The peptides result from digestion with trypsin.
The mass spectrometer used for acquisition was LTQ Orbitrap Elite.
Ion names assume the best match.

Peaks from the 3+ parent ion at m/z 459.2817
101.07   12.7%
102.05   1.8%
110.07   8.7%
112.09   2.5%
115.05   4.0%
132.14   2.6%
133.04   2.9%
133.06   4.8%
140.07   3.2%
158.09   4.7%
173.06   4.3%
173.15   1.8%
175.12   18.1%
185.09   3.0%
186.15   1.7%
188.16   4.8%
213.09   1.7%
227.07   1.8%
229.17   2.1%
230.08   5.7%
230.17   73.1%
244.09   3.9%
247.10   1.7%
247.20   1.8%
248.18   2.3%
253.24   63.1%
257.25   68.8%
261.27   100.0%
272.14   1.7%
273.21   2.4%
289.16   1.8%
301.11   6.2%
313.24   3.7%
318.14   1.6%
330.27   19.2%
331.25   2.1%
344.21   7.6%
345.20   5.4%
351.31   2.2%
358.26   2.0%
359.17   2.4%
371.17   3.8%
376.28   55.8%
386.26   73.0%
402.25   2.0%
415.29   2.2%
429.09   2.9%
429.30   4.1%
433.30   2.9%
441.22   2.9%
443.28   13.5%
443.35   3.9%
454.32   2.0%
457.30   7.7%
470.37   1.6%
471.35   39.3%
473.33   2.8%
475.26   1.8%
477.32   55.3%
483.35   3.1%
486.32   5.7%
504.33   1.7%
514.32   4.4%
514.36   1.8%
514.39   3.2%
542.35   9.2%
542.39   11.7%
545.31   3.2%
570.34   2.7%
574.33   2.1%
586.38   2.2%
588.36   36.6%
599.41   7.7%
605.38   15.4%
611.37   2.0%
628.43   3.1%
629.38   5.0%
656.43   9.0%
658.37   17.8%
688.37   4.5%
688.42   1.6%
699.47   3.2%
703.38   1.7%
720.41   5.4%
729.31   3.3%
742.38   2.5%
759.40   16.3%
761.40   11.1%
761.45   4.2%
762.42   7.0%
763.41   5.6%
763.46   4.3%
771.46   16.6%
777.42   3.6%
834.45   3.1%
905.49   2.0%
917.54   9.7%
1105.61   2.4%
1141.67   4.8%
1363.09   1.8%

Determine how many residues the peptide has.
Its length is 9 residues.

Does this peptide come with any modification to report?
Yes. Present: a TMT 6/10/11-plex tag on K2 and a TMT 6/10/11-plex tag on K9.

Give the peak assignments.
y1+ +K(tmt) 376.28 | y2+ +T 477.32 | y3+ +Q 605.38 | y4+ +D 720.41 | y5+ +G 777.42 | y6+ +G 834.45 | y7+ +A 905.49 | b2+ +IK(tmt) 471.35 | b3+ +A 542.39 | b4+ +G 599.41 | b5+ +G 656.43 | b6+ +D 771.46 | y1-H2O+ 358.26 | y3-NH3+ 588.36 | y4-NH3+ 703.38 | b2-NH3+ 454.32 | a2+ 443.35 | a3+ 514.39 | a5+ 628.43 | precursor++ 688.42 | internal GGD 230.08 | internal GDQ 301.11 | internal K(tmt)AG 486.32 | imm. Q 101.07 | tag ion 230.17

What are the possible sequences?
IK(tmt)AGGDQTK(tmt)
Estimated probability: 99%
Alternatives: n/a

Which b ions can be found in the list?
b2, b3, b4, b5 and b6.

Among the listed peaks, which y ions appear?
y1, y2, y3, y4, y5, y6 and y7.

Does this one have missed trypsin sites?
1; cleavage was missed after K2.

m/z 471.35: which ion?
The m/z 471.35 peak is b2+, meaning the first 2 residues (IK), charge 1+.